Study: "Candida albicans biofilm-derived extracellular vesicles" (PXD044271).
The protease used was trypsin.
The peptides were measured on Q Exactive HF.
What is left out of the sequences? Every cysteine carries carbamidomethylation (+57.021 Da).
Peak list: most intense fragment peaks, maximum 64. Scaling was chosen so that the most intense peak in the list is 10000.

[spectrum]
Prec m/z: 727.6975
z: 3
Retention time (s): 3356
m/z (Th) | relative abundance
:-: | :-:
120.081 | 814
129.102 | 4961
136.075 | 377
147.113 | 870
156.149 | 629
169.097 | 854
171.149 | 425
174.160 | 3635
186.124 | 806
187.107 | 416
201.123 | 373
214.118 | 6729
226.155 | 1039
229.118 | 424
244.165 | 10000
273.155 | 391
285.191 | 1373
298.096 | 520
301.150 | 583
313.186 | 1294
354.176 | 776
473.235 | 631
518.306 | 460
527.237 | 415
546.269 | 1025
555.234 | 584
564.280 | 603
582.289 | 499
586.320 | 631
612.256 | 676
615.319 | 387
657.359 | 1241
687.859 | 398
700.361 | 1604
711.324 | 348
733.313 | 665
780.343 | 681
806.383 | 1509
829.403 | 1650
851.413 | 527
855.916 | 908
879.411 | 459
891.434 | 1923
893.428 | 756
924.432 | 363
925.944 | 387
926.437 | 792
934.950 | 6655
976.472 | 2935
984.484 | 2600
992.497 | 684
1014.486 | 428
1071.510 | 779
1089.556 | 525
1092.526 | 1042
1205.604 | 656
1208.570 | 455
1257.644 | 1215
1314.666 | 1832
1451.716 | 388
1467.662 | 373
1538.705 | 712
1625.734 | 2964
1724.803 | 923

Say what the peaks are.
147.113 [y(1)], 244.165 [y(2)], 473.235 [y(4)], 586.320 [y(5)], 700.361 [y(6)], 829.403 [y(7)], 976.472 [y(8)], 1089.556 [y(9)], 1257.644 [y(11)], 1314.666 [y(12)], 1451.716 [y(13)], 806.383 [y(14)^2], 855.916 [y(15)^2], 891.434 [y(16)^2], 934.950 [y(17)^2], 984.484 [y(18)^2], 214.118 [b(3)], 313.186 [b(4)], 924.432 [b(10)], 1092.526 [b(12)], 1205.604 [b(13)], 129.102 [y(1)-18], 226.155 [y(2)-18], 925.944 [y(17)-18^2], 926.437 [y(17)-17^2], 186.124 [a(3)], 285.191 [a(4)], 169.097 [int PA], 187.107 [int VS], 298.096 [int CH], 120.081 [immonium F]

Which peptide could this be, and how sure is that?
{"GGVVSAVCHGPAIFENLNDPK": 0.99}

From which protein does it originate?
Glyoxalase 3 (GLX3, Q5AF03), residues 129 to 149.

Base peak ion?
What appears at m/z 244.165 is y(2), namely the last 2 residues (PK), charge 1+.

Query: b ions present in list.
b3, b4, b10, b12 and b13.

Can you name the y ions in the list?
y1, y2, y4, y5, y6, y7, y8, y9, y11, y12, y13, y14, y15, y16, y17 and y18.